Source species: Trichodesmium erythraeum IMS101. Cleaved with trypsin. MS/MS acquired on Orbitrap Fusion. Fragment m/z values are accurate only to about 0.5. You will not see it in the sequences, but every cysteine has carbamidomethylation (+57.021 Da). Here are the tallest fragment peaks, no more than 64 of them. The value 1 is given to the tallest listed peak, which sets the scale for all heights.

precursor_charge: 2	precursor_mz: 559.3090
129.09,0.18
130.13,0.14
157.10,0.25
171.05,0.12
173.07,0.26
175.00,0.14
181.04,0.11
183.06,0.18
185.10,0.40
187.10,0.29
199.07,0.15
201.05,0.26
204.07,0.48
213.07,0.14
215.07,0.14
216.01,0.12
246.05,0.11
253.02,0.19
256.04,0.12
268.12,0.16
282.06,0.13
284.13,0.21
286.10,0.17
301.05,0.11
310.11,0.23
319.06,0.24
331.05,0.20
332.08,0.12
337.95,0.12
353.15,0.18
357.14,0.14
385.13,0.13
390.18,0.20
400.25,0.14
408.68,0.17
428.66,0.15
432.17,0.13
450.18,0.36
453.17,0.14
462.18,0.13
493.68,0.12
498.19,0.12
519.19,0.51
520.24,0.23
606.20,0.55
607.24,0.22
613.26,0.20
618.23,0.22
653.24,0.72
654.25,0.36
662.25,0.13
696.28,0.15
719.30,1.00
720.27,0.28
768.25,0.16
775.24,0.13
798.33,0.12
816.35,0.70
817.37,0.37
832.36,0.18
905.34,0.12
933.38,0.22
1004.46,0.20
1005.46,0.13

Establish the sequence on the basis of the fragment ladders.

From precursor m/z 559.3090 and charge 2+, the neutral mass comes to 1116.603 Da.

y ions: C-terminus first, starting mass water plus a proton (19.018):
y2 204.07: +185.05 = maybe A + N, or G + K/Q; order not shown
y3 319.06: +114.99 = D
y4 432.17: +113.11 = L/I
y5 519.19: +87.02 = S
y6 618.23: +99.04 = V
y7 719.30: +101.07 = T
y8 816.35: +97.05 = P
y10 1004.46: +188.11 = maybe G + M, or S + T; order not shown
Final y -> MH+: 113.15 = L/I

That gives L{188.11}PTVSLD{185.05}; these steps do not settle the rest. L is written for L/I.

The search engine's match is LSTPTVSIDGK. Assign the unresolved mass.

188.11: ST, 188.080 by calculation
185.05: GK, 185.116 by calculation
Its calculated mass is 1116.603 Da, and the precursor gives 1116.603.

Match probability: 99%
Annotation: 129.09 = y1-H2O, 173.07 = a2, 183.06 = b2-H2O, 201.05 = b2, 204.07 = y2, 284.13 = b3-H2O, 319.06 = y3, 408.68 = y8 2+, 432.17 = y4, 450.18 = y9-H2O 2+, 519.19 = y5, 520.24 = y5 isotope, 618.23 = y6, 719.30 = y7, 720.27 = y7 isotope, 798.33 = y8-H2O, 816.35 = y8, 817.37 = y8 isotope, 1004.46 = y10, 1005.46 = y10 isotope